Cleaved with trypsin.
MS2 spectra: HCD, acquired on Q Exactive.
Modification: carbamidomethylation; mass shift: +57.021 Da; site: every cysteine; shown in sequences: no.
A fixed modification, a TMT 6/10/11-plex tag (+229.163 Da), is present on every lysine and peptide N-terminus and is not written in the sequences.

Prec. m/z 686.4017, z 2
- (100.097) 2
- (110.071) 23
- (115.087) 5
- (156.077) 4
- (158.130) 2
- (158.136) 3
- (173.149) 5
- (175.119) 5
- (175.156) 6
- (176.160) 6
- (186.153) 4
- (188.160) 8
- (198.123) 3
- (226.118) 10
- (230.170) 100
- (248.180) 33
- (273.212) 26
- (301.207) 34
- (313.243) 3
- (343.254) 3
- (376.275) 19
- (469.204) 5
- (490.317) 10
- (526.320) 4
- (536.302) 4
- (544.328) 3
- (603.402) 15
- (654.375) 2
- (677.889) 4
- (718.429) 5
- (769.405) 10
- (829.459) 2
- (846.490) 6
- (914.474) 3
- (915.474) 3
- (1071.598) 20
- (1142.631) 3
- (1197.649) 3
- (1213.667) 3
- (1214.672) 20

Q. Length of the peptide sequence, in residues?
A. The peptide is 8 residues long.

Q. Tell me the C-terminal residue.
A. K (lysine).

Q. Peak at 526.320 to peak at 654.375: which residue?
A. Peak-to-peak difference 128.055; matches glutamine (Q), residue mass 128.059.

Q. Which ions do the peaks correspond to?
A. 376.275 -> y1+ | 490.317 -> y2+ | 603.402 -> y3+ | 718.429 -> y4+ | 846.490 -> y5+ | 1071.598 -> y7+ | 536.302 -> y7++ | 301.207 -> b1+ | 526.320 -> b3+ | 654.375 -> b4+ | 769.405 -> b5+ | 829.459 -> y5-NH3+ | 273.212 -> a1+ | 677.889 -> p-NH3++ | 469.204 -> internal-PQQD | 230.170 -> whole tag

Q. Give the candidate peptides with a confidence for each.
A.
1) APQQDLNK [almost certain, 99%]

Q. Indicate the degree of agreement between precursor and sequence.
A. Taking 686.4035 as the calculated m/z, the error equals -2.6 ppm.

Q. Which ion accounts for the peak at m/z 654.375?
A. The peak at m/z 654.375 comes from b4+, that is, the first 4 residues (APQQ), charge 1+.

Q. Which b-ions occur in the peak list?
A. b1, b3, b4 and b5.